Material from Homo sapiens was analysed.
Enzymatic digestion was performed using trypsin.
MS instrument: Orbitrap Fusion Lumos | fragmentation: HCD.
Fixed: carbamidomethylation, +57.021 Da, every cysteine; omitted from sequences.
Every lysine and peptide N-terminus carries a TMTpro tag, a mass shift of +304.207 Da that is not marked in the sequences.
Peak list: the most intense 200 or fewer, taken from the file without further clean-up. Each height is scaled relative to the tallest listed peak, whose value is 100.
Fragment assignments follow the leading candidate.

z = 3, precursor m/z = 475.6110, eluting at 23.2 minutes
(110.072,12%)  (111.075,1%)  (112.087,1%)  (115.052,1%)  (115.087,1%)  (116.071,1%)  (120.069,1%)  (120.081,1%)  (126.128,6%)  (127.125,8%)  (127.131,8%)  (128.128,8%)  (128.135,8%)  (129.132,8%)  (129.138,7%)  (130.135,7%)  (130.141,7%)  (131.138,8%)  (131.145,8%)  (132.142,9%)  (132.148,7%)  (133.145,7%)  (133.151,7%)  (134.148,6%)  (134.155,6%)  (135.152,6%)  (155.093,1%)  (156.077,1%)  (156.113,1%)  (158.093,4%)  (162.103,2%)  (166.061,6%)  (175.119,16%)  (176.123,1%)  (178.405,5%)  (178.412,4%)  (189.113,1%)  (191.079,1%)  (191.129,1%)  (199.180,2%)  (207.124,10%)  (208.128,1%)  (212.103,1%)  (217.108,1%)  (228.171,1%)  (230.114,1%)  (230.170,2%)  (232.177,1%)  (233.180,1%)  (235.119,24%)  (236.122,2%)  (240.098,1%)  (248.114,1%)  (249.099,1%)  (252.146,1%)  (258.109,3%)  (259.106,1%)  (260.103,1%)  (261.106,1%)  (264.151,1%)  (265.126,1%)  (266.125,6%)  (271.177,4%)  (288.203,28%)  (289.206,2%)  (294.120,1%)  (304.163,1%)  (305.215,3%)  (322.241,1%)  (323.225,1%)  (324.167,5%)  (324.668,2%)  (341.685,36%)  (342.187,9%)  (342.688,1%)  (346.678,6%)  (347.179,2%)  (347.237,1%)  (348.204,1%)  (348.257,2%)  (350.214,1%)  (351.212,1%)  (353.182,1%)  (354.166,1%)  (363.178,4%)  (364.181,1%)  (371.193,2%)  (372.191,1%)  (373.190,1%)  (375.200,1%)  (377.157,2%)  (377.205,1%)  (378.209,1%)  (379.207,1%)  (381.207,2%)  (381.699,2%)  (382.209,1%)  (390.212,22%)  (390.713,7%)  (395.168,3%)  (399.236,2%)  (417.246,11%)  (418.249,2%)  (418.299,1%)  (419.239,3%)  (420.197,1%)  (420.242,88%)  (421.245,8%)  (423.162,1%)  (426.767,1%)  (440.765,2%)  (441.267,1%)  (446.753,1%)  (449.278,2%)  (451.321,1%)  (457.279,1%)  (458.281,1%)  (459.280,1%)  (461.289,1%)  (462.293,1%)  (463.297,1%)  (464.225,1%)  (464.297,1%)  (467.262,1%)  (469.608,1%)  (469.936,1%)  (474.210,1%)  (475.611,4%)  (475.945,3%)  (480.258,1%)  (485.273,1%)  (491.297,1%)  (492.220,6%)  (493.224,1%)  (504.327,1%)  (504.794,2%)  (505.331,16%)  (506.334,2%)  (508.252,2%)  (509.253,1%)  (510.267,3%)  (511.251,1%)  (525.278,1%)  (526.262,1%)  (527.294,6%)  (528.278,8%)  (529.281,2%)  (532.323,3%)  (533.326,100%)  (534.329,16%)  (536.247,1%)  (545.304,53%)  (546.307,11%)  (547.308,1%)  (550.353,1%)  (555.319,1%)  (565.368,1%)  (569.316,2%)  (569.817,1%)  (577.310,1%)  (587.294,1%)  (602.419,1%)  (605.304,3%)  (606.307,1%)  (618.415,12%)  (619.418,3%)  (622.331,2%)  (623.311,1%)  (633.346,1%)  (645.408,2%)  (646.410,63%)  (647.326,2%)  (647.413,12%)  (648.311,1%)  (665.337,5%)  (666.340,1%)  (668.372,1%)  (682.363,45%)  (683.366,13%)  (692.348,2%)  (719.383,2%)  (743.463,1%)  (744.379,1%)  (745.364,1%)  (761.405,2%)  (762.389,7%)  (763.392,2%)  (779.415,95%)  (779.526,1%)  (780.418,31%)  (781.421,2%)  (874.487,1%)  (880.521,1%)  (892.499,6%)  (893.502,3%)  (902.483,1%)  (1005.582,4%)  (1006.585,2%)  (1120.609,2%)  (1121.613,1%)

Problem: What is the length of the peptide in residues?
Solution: It has 9 residues.

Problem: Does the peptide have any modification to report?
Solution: No reportable modification.

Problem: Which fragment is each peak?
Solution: 110.072 imm(H), 111.075 imm(H) M+1, 112.087 imm(R-NH3), 126.128 reporter ion, 127.125 reporter ion, 127.131 reporter ion, 128.128 reporter ion, 128.135 reporter ion, 129.132 reporter ion, 129.138 reporter ion, 130.135 reporter ion, 130.141 reporter ion, 131.138 reporter ion, 131.145 reporter ion, 132.142 reporter ion, 132.148 reporter ion, 133.145 reporter ion, 133.151 reporter ion, 134.148 reporter ion, 134.155 reporter ion, 135.152 reporter ion, 158.093 y1-NH3, 175.119 y1, 176.123 y1 M+1, 207.124 internal PH-CO, 208.128 internal PH-CO M+1, 230.114 internal QE-CO, 235.119 internal PH, 236.122 internal PH M+1, 240.098 internal QE-H2O, 258.109 internal QE, 264.151 y4-H2O++, 266.125 internal HQ, 271.177 y2-NH3, 288.203 y2, 289.206 y2 M+1, 305.215 tag ion, 341.685 y5++, 342.187 y5++ M+1, 342.688 y5++ M+2, 348.204 internal LPH, 353.182 internal QEL-H2O, 363.178 internal PHQ, 364.181 internal PHQ M+1, 371.193 internal QEL, 377.157 internal HQE-H2O, 381.207 y6-H2O++, 381.699 y6-NH3++, 390.212 y6++, 390.713 y6++ M+1, 395.168 internal HQE, 399.236 y3-H2O, 417.246 y3, 418.249 y3 M+1, 420.242 b1, 421.245 b1 M+1, 440.765 b5++, 441.267 b5++ M+1, 446.753 y7++, 461.289 internal LLPH, 469.608 precursor-H2O+++, 469.936 precursor-NH3+++, 475.611 precursor+++, 475.945 precursor+++ M+1, 492.220 internal PHQE, 493.224 internal PHQE M+1, 504.794 b6++, 505.331 a2, 506.334 a2 M+1, 508.252 internal HQEL, 509.253 internal HQEL M+1, 527.294 y4-H2O, 528.278 y4-NH3, 529.281 y4-NH3 M+1, 533.326 b2, 534.329 b2 M+1, 545.304 y4, 546.307 y4 M+1, 547.308 y4 M+2, 569.316 b7++, 569.817 b7++ M+1, 605.304 internal PHQEL, 606.307 internal PHQEL M+1, 618.415 a3, 619.418 a3 M+1, 646.410 b3, 647.413 b3 M+1, 665.337 y5-NH3, 666.340 y5-NH3 M+1, 682.363 y5, 683.366 y5 M+1, 743.463 b4, 761.405 y6-H2O, 762.389 y6-NH3, 763.392 y6-NH3 M+1, 779.415 y6, 780.418 y6 M+1, 781.421 y6 M+2, 874.487 y7-H2O, 880.521 b5, 892.499 y7, 893.502 y7 M+1, 1005.582 y8, 1006.585 y8 M+1

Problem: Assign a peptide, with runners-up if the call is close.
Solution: DLLPHQELR (99%)

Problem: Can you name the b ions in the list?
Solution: b1, b2, b3, b4, b5, b6 and b7.

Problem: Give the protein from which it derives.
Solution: Activating signal cointegrator 1 (TRIP4, Q15650), residues 246 to 254.

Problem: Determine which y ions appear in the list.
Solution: y1, y2, y3, y4, y5, y6, y7 and y8.

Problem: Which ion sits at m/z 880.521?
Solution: The peak at m/z 880.521 belongs to b5, i.e. the first 5 residues (DLLPH), charge 1+.